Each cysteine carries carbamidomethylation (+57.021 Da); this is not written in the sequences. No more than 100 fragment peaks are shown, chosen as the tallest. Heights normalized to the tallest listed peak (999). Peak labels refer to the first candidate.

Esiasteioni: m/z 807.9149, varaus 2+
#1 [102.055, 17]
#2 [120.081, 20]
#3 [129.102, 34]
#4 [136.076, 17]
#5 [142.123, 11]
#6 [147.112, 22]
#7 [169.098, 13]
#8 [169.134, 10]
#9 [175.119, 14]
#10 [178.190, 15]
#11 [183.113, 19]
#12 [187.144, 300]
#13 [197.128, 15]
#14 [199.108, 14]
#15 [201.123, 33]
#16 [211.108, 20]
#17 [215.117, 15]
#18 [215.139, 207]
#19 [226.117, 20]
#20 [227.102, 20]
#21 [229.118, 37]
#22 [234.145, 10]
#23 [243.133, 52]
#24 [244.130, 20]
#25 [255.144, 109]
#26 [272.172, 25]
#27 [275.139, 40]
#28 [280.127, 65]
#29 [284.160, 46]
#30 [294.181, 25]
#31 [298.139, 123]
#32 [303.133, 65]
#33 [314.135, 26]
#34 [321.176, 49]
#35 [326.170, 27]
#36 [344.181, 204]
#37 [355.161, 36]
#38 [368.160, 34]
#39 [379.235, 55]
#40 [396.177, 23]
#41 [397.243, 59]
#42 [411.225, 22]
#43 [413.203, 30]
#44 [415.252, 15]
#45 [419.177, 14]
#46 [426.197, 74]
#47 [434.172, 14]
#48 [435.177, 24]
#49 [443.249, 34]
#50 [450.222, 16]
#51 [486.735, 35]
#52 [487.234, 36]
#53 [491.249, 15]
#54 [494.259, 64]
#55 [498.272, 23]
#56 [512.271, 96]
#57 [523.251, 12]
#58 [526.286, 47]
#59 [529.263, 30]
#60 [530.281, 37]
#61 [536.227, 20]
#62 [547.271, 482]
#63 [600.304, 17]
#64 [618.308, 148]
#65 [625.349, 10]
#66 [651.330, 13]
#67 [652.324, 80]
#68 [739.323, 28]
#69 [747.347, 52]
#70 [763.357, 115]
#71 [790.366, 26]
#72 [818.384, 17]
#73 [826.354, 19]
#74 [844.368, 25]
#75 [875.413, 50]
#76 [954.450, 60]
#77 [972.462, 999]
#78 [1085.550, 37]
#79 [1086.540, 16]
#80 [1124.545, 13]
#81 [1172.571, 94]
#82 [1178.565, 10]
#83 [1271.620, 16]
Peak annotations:
y1+	147.11
y2+	234.15
y3+	321.18
y4+	450.22
y5+	547.27
y6+	618.31
y7+	747.35
y8+	818.38
y9+	875.41
y10+	972.46
y10++	486.74
y11+	1085.55
y12+	1172.57
b2+	215.14
b3+	344.18
b4+	443.25
b5+	530.28
y1-H2O+	129.10
y5-H2O+	529.26
y6-H2O+	600.30
y10-H2O+	954.45
b2-H2O+	197.13
b3-H2O+	326.17
b5-H2O+	512.27
b6-H2O+	625.35
a2+	187.14
a4+	415.25
internal AP	169.10
internal SI-H2O	183.11
internal PE-CO	199.11
internal SI	201.12
internal EV-H2O	211.11
internal PGA	226.12
internal PE	227.10
internal EV	229.12
internal IE	243.13
internal EAP-H2O	280.13
internal EAP	298.14
internal PES	314.14
internal PGAE	355.16
internal VSIP	397.24
internal PGAEA	426.20
internal PGAEAP	523.25
imm E	102.06
y10++ isotope	487.23
What it could be:
* TIEVSIPGAEAPESSK | 0.99
Elemental formula: C69H115N17O27 | Calculated mass: 1613.8148 Da | Error: +0.3 ppm | Matched intensity: 76% | Backbone bonds with an ion: 14 of 15 | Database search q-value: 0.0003 | Precursor neutral mass: 1613.815 Da | Stretches of unproven order: T1-I2

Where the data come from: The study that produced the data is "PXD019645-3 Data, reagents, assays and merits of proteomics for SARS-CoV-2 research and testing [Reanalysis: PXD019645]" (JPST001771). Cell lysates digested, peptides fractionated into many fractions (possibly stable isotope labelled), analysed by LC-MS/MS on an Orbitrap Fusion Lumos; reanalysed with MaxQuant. Experimental condition: material: cells. Protease used: trypsin. Recorded on Orbitrap Fusion Lumos.